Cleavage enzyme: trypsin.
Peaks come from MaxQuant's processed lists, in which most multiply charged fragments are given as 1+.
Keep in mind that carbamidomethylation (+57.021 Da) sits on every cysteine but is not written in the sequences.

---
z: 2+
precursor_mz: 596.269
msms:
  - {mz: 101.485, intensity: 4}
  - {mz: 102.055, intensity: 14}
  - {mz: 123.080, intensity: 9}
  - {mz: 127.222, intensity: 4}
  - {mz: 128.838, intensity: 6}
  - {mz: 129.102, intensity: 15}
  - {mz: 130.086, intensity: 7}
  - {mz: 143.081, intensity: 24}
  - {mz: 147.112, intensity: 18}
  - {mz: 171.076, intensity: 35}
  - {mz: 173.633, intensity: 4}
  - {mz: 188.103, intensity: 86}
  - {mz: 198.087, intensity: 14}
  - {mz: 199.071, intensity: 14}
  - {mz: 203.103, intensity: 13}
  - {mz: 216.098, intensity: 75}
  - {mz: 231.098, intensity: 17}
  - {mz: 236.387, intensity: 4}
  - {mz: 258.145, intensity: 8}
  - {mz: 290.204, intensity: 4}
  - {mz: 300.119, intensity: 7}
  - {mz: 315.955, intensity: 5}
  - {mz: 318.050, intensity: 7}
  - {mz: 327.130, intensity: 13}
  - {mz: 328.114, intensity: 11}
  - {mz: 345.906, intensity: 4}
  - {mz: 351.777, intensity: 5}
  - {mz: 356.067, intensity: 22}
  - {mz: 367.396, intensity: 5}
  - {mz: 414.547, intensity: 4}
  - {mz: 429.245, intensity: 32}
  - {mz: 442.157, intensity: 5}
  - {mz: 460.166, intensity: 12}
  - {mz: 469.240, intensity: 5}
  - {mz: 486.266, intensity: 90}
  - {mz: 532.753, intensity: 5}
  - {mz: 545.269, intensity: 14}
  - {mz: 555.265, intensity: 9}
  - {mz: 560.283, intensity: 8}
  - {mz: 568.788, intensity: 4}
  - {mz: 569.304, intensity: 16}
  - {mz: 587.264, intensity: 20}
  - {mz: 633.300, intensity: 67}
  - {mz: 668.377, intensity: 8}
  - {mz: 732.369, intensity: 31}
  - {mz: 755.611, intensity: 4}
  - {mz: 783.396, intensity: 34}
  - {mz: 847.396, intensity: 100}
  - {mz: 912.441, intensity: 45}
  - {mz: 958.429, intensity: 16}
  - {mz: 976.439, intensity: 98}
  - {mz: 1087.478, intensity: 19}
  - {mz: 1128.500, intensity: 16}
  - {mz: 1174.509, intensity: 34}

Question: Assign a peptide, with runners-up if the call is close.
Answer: NTEDVM(ox)GPGQK
Confidence: 0.99

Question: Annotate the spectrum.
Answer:
- 102.055: E immonium
- 129.102: y1-H2O
- 130.086: y1-NH3
- 147.112: y1
- 188.103: a2
- 198.087: b2-H2O
- 199.071: b2-NH3
- 203.103: int. TE-CO
- 216.098: b2
- 231.098: int. TE
- 258.145: y2-NH3
- 327.130: b3-H2O
- 328.114: b3-NH3
- 429.245: y4
- 442.157: b4-H2O
- 460.166: b4
- 469.240: y5-NH3
- 486.266: y5
- 569.304: y6-CH4SO
- 587.264: precursor-H2O²⁺
- 633.300: y6
- 668.377: y7-CH4SO
- 732.369: y7
- 783.396: y8-CH4SO
- 847.396: y8
- 912.441: y9-CH4SO
- 958.429: y9-H2O
- 976.439: y9

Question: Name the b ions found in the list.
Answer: b2 and b4.

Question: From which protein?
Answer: Cleavage and polyadenylation specificity factor subunit 1 isoform X1 (LOC104244385, A0A1U7Y4P0, Nicotiana sylvestris), residues 481 to 491; it is shared, with other genes numbering 1.

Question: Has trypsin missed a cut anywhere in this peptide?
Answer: Zero.

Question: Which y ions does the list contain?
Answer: y1, y4, y5, y6, y7, y8 and y9.